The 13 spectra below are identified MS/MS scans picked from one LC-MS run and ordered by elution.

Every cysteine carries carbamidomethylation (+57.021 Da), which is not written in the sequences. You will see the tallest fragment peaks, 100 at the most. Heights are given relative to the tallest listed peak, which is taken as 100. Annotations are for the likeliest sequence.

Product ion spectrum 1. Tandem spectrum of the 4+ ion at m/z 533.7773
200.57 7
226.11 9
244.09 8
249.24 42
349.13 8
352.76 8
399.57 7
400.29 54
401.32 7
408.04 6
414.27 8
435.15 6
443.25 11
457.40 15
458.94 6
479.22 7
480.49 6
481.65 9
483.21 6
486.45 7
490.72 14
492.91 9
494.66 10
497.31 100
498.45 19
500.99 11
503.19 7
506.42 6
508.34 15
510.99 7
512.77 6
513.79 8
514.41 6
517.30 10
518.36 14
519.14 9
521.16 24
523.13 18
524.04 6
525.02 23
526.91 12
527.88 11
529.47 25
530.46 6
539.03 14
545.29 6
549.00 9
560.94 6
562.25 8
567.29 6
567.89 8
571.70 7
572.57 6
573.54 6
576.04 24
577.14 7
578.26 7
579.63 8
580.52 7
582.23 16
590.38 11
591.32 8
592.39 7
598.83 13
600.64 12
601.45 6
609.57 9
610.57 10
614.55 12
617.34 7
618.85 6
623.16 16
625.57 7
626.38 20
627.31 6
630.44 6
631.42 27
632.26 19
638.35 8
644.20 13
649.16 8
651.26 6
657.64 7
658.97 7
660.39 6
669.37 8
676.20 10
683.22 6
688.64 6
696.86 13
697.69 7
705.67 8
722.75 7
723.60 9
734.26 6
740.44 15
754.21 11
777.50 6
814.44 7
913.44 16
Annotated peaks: [(400.29, "y4"), (497.31, "y5 +P"), (249.24, "y5^2+"), (626.38, "y6 +E"), (740.44, "y7 +N"), (610.57, "y11^2+"), (814.44, "b8"), (457.40, "b9^2+ +V"), (539.03, "b10^2+ +Y"), (631.42, "b12^2+ +GQ"), (696.86, "b13^2+ +M"), (754.21, "b14^2+ +N"), (401.32, "y4 isotope"), (498.45, "y5 isotope"), (627.31, "y6 isotope")]
Interpretation: GKNSKVSLVYGQMNEPPGAR
Probability: 95%
Chemical formula: C91H150N28O29S

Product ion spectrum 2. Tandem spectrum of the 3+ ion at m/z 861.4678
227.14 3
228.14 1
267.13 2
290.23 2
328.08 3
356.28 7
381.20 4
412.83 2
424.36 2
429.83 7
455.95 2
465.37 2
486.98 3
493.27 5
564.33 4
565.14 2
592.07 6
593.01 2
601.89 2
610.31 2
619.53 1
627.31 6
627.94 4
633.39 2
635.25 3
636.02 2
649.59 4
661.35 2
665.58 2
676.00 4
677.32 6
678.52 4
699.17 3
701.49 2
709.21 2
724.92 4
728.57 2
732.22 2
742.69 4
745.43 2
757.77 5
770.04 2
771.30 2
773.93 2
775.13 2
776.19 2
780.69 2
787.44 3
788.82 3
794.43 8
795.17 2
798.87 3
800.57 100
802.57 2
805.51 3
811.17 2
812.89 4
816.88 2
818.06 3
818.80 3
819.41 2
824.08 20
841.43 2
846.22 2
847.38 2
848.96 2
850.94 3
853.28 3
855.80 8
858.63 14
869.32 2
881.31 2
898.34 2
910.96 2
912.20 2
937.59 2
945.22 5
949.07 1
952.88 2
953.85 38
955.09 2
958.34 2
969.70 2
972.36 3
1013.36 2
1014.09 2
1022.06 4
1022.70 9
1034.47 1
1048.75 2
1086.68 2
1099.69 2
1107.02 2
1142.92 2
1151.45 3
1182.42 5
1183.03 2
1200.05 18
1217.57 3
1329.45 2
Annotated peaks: [(858.63, "y7"), (627.31, "y11^2+"), (953.85, "y17^2+"), (1022.06, "y18^2+ +H"), (1086.68, "y19^2+ +E"), (1200.05, "y21^2+ +PE"), (800.57, "y21^3+"), (824.08, "y22^3+ +A"), (677.32, "b6"), (665.58, "b12^2+"), (841.43, "y7-17"), (794.43, "y21-18^3+ or y21-17^3+")]
Interpretation: IAPEEHPVLLTEAPLNPKSNREK
Probability: 98%
Chemical formula: C114H188N32O36

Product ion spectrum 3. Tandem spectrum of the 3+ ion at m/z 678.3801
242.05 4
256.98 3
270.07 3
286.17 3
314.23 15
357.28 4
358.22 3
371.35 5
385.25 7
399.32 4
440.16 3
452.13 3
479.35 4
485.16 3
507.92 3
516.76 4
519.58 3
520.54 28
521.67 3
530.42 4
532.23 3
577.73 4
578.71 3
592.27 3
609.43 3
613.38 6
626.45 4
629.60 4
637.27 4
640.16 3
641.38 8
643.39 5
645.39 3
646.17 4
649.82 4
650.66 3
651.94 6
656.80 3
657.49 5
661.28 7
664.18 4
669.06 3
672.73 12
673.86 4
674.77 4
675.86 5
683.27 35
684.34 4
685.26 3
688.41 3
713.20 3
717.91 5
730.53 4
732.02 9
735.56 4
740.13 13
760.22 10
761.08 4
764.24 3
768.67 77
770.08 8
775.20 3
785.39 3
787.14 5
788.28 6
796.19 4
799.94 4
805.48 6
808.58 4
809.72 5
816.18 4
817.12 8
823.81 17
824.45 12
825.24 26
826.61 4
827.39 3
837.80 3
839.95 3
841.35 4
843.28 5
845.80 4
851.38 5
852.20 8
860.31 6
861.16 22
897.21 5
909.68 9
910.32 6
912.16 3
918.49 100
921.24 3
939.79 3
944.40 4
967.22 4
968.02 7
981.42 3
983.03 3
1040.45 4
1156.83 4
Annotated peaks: [(520.54, "y10^2+"), (683.27, "y13^2+ +PID"), (740.13, "y14^2+ +N"), (768.67, "y15^2+ +G"), (825.24, "y16^2+ +L"), (918.49, "y18^2+ +DA"), (641.38, "a7"), (314.23, "b3 or y2-17"), (672.73, "p-18^3+")]
Interpretation: VVDALGNPIDGKGPIANARR
Probability: 99%
Chemical formula: C87H149N29O27

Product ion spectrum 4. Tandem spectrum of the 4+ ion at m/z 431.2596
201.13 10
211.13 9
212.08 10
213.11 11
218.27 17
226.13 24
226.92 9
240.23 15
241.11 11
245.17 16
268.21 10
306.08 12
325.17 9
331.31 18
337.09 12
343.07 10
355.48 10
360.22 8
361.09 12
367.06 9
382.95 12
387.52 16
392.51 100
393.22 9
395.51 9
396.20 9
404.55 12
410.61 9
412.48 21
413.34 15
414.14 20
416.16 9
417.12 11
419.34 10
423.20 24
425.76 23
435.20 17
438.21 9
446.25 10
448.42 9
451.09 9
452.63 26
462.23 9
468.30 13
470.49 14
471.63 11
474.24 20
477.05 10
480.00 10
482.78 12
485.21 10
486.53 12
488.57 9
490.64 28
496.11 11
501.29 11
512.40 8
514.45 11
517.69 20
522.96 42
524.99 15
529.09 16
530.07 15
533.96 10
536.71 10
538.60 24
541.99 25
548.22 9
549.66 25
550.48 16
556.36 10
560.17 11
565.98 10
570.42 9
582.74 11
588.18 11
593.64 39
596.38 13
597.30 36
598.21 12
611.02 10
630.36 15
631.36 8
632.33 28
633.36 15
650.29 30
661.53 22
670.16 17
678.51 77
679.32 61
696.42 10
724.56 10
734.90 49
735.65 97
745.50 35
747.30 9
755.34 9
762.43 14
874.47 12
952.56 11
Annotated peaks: [(218.27, "y2 +AK"), (331.31, "y3 +I"), (446.25, "y4 +D"), (632.33, "y6 +GE"), (745.50, "y7 +I"), (593.64, "y11^2+"), (678.51, "y13^2+ +GL"), (734.90, "y14^2+ +L"), (522.96, "y15^3+ +P"), (696.42, "b14^2+"), (633.36, "y6 isotope")]
Interpretation: VGPLGLSPKKIGEDIAK
Probability: 98%
Chemical formula: C78H136N20O23

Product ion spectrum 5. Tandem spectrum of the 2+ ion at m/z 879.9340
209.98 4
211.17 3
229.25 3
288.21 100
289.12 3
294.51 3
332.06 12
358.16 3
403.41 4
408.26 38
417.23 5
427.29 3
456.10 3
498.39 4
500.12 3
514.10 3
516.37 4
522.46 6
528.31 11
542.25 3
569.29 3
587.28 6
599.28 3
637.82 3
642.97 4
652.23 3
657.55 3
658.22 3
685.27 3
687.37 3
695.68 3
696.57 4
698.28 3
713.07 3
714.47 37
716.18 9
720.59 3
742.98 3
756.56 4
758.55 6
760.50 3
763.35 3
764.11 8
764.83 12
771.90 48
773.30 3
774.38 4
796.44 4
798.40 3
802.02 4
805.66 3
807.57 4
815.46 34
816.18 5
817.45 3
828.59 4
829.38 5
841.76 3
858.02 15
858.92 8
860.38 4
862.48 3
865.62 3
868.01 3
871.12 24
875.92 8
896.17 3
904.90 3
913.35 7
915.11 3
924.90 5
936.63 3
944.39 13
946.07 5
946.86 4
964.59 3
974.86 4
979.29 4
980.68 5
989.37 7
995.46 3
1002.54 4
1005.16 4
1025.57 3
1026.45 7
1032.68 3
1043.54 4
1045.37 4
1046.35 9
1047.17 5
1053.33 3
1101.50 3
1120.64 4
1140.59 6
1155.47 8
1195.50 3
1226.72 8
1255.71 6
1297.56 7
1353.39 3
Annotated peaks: [(288.21, "y2 +LR"), (687.37, "y5 +QRD"), (758.55, "y6 +A"), (815.46, "y7 +G"), (1043.54, "y9 +LD"), (714.47, "y13^2+"), (771.90, "y14^2+ +D"), (332.06, "b3 +TDD"), (516.37, "b5 +LA"), (587.28, "b6 +A"), (716.18, "b7 +E"), (829.38, "b8 +L"), (944.39, "b9 +D"), (798.40, "y7-17"), (1025.57, "y9-18"), (1226.72, "y11-17"), (427.29, "b4-18"), (569.29, "b6-18"), (698.28, "b7-18"), (417.23, "a4"), (871.12, "p-18^2+")]
Interpretation: TDDLAAELDGAQRDLR
Probability: 99%
Chemical formula: C71H119N23O29

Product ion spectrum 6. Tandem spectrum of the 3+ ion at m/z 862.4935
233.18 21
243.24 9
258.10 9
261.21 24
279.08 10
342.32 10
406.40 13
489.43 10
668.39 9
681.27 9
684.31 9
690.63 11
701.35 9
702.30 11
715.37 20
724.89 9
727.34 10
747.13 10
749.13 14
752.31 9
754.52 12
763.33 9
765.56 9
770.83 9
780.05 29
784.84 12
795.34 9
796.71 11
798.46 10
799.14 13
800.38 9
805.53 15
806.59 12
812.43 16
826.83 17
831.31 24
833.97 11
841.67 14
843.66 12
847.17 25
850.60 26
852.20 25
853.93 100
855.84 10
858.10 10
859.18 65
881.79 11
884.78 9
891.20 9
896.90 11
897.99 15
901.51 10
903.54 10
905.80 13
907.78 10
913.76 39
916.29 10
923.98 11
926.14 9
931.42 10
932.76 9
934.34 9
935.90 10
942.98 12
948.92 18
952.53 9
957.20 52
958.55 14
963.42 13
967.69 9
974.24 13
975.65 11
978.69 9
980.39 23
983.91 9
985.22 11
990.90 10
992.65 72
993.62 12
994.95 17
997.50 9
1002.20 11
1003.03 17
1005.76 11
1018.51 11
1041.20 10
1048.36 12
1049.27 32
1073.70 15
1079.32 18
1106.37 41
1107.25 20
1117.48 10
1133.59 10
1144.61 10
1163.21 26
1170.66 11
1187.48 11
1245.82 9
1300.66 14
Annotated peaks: [(812.43, "y7"), (913.76, "y19^2+"), (957.20, "y20^2+ +S"), (992.65, "y21^2+ +A"), (1049.27, "y22^2+ +L"), (1106.37, "y23^2+ +D"), (1163.21, "y24^2+ +I"), (261.21, "b2 +FL"), (975.65, "b10"), (1117.48, "b12 +AA"), (233.18, "a2"), (1170.66, "b24^2+ or b13-18")]
Interpretation: FLIDLASGGTAAAVSKTAVAPIERVK
Probability: 95%
Chemical formula: C116H197N31O35

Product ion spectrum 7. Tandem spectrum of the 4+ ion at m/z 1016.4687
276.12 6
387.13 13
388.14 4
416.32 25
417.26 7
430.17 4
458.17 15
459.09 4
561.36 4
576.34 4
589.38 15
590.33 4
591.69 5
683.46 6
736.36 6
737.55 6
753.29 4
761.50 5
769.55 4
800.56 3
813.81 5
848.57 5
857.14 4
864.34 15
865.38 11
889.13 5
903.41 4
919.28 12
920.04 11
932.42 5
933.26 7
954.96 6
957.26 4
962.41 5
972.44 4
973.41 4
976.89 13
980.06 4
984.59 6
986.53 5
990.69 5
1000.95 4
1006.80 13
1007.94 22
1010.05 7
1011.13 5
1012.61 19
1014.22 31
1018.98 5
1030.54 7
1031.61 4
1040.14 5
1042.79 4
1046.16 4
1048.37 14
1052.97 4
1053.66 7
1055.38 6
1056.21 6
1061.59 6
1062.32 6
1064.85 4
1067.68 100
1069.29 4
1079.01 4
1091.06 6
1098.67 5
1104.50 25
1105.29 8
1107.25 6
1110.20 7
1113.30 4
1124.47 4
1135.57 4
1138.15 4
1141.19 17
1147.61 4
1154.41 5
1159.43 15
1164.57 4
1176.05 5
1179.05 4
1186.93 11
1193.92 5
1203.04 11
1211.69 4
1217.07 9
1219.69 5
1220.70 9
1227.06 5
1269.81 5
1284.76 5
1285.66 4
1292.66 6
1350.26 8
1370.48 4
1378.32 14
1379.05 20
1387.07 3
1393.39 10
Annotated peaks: [(416.32, "y3 +IRK"), (1176.05, "y20^2+"), (1219.69, "y21^2+ +S"), (1378.32, "y24^2+ +GME"), (387.13, "b3 +CPE"), (458.17, "b4 +A"), (589.38, "b5 +M"), (736.36, "b6 +F"), (864.34, "b7 +Q"), (1048.37, "b9 +PS"), (919.28, "y7 or y24^3+"), (388.14, "b3 isotope"), (417.26, "y3 isotope"), (459.09, "b4 isotope"), (590.33, "b5 isotope")]
Interpretation: CPEAMFQPSFLGMESAGIHETSYNSIMKCDIDIRK
Probability: 99%
Chemical formula: C174H272N46O56S5

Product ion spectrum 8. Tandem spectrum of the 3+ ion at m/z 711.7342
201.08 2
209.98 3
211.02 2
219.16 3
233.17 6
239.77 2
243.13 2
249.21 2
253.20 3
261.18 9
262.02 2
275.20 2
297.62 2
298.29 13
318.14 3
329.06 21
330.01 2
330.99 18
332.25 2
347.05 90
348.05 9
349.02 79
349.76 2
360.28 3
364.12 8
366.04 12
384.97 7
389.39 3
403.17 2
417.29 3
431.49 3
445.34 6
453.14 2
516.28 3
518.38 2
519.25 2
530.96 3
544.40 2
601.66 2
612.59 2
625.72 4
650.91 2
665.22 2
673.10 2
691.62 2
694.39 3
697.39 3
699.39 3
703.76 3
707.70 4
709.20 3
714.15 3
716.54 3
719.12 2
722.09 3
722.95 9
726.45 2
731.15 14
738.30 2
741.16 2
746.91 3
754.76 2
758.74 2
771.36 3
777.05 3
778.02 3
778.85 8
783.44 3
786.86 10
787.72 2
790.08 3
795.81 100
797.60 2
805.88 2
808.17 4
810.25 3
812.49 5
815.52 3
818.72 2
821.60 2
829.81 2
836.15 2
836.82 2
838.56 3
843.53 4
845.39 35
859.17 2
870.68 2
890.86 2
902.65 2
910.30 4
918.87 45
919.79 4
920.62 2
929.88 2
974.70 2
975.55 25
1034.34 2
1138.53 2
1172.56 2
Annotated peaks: [(275.20, "y2 +KK"), (389.39, "y3 +N"), (518.38, "y4 +E"), (795.81, "y13^2+"), (845.39, "y14^2+ +V"), (918.87, "y15^2+ +F"), (298.29, "b3 +ALL"), (445.34, "b4 +F"), (544.40, "b5 +V"), (786.86, "y13-18^2+ or y13-17^2+")]
Interpretation: ALLFVPQRAPFDLFENKK
Probability: 90%
Chemical formula: C102H157N25O25

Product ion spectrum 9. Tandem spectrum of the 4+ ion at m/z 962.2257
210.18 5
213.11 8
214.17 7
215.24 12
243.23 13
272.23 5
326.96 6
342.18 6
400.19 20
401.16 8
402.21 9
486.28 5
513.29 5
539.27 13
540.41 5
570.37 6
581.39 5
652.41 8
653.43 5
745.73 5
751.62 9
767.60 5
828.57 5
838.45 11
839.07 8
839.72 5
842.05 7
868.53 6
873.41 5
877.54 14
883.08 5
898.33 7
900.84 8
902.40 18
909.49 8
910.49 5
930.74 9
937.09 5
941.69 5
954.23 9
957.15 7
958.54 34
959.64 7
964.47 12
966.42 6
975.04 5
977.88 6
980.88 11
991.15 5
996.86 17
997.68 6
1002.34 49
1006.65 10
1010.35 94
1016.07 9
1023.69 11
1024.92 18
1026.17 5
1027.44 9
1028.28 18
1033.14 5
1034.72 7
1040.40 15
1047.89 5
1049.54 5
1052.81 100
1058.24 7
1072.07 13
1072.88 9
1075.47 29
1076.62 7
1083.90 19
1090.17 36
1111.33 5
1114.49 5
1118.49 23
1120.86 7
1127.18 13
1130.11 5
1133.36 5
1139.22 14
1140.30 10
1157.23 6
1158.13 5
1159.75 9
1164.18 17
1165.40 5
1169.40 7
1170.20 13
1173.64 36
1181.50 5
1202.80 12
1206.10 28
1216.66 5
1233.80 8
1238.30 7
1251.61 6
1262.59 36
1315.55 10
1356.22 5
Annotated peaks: [(402.21, "y3 +NLR"), (539.27, "y4 +H"), (652.41, "y5 +L"), (751.62, "y6 +V"), (838.45, "y7 +S"), (909.49, "y8 +A"), (1251.61, "y11 +LND"), (1023.69, "y18^2+"), (1202.80, "y21^2+ +KTE"), (243.23, "b2 +EL"), (342.18, "b3 +V"), (958.54, "b16^2+"), (1006.65, "y9-18"), (581.39, "b5-18"), (215.24, "a2"), (1233.80, "y11-18 or y32-18^3+"), (540.41, "y4 isotope"), (910.49, "y8 isotope")]
Interpretation: ELVQEMNPPKFEKTEDMSNLSFLNDASVLHNLR
Probability: 99%
Chemical formula: C167H265N45O55S2

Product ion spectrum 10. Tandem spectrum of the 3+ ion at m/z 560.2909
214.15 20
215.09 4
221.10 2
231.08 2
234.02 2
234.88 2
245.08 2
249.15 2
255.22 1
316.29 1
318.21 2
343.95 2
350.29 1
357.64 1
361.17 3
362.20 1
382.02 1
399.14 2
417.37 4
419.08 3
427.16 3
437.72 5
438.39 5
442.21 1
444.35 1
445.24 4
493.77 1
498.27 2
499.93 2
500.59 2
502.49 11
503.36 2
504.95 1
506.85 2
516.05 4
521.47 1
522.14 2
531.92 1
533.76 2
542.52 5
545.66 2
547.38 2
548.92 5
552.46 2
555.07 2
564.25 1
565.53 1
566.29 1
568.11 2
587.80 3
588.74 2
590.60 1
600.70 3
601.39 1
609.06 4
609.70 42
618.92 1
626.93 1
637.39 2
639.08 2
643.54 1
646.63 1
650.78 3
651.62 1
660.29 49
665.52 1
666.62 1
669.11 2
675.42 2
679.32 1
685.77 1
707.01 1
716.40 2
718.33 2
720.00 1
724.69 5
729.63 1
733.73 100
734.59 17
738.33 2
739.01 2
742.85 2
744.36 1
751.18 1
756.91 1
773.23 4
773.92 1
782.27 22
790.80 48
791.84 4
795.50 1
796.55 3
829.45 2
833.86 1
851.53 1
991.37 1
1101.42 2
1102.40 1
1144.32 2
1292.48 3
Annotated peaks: [(437.72, "y7^2+"), (502.49, "y8^2+ +E"), (609.70, "y10^2+ +VD"), (660.29, "y11^2+ +T"), (733.73, "y12^2+ +F"), (790.80, "y13^2+ +N"), (214.15, "b2 +VN"), (361.17, "b3 +F"), (782.27, "y13-17^2+"), (445.24, "b4-17")]
Interpretation: VNFTVDEIRALMDR
Probability: 85%
Other contenders: other 15%
Chemical formula: C72H119N21O23S

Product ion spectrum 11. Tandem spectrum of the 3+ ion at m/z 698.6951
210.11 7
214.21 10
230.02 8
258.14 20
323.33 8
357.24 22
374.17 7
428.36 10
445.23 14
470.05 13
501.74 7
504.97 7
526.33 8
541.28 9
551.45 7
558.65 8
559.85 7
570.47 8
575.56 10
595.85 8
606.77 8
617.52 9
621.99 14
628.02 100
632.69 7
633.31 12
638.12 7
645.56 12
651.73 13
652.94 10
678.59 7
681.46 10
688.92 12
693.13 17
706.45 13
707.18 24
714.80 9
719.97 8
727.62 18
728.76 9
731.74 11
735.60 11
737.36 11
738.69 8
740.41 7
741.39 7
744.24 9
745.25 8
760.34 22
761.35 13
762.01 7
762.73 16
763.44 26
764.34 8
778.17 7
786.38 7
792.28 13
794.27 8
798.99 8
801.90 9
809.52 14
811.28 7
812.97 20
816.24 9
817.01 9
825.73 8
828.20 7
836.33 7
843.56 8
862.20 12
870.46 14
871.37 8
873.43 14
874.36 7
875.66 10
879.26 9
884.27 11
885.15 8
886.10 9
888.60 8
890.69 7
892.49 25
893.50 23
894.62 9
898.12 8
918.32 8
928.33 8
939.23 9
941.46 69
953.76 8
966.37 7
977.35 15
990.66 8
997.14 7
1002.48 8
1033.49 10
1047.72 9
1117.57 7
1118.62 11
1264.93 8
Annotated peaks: [(374.17, "y3 +KAR"), (445.23, "y4 +A"), (323.33, "y6^2+ +SI"), (760.34, "y7 +D"), (873.43, "y8 +L"), (1002.48, "y9 +E"), (501.74, "y9^2+"), (1117.57, "y10 +D"), (632.69, "y11^2+ +F"), (706.45, "y12^2+ +F"), (762.73, "y13^2+ +L"), (892.49, "y15^2+ +CV"), (941.46, "y16^2+ +P"), (628.02, "y16^3+"), (977.35, "b9"), (541.28, "y5-17"), (761.35, "y7 isotope"), (874.36, "y8 isotope")]
Interpretation: AAAPCVLFFDELDSIAKAR
Probability: 99%
Chemical formula: C94H148N24O28S

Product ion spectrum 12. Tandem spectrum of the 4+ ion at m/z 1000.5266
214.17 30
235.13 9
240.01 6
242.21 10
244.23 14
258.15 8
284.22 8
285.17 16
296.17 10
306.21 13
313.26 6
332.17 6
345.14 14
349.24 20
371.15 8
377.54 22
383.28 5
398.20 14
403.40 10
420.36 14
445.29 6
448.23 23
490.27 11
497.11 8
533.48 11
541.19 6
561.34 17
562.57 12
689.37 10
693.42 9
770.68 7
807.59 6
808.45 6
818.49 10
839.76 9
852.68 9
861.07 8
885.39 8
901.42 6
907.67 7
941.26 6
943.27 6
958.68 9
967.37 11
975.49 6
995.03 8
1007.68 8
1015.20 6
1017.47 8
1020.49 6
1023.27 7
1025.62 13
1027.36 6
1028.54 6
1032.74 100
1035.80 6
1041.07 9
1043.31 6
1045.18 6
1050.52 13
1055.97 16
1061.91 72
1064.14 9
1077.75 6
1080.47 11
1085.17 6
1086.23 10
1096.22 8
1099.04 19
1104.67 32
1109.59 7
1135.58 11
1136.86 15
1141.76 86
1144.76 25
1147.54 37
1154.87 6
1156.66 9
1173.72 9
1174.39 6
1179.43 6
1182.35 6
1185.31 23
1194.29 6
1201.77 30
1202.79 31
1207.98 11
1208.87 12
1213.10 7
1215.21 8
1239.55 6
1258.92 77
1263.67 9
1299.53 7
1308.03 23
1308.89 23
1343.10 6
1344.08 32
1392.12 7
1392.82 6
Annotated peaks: [(244.23, "y2 +PK"), (1201.77, "y21^2+"), (1308.03, "y23^2+ +VL"), (1104.67, "y30^3+"), (214.17, "b3 +AAA"), (448.23, "b5 +YA"), (561.34, "b6 +L"), (689.37, "b7 +Q"), (818.49, "b8 +E"), (1308.89, "b24^2+"), (349.24, "a4"), (345.14, "y3 or b7^2+")]
Interpretation: AAAYALQESPVVNAVLDENEIVYRHFVDISVAVATPK
Probability: 90%
Chemical formula: C181H284N46O56

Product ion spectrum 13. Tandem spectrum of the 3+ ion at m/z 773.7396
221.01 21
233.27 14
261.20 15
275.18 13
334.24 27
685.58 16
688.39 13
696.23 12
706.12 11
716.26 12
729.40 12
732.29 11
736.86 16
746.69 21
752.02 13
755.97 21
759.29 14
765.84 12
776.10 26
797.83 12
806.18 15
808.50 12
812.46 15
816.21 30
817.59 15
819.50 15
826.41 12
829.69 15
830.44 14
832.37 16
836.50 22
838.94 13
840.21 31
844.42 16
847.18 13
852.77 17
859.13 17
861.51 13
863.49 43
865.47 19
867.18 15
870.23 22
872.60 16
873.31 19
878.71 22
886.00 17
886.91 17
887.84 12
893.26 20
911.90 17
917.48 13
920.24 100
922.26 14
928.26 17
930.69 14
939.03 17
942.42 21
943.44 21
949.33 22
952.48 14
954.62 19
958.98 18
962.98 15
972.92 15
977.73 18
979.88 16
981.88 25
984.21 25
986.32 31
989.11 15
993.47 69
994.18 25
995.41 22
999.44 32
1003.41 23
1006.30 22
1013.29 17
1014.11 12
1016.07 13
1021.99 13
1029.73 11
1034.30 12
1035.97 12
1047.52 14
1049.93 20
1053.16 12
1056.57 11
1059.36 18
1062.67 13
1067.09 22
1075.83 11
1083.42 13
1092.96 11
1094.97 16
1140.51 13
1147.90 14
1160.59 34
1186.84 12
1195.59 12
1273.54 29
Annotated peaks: [(275.18, "y2 +QK"), (1059.36, "y9"), (1160.59, "y10 +T"), (1273.54, "y11 +I"), (706.12, "y12^2+ +H"), (806.18, "y14^2+ +EA"), (863.49, "y15^2+ +D"), (920.24, "y16^2+ +I"), (993.47, "y17^2+ +F"), (221.01, "b2 +GY"), (334.24, "b3 +I"), (930.69, "y8 or b16^2+")]
Interpretation: GYIFIDEAHITEALTWLAQK
Probability: 98%
Chemical formula: C109H163N25O31

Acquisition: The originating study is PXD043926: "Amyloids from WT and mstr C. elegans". The sample was taken from Caenorhabditis elegans. Conditions of this sample: strain: N2; genotype: wild type; material: whole worms; time: young adult; extract: amyloid enrichment (water-recovered, NaCl-precipitated insoluble fraction). Cleaved with trypsin. Tandem mass spectra were obtained on Orbitrap Fusion Lumos by means of HCD fragmentation. MS2 resolution: low (0.5 m/z tolerance).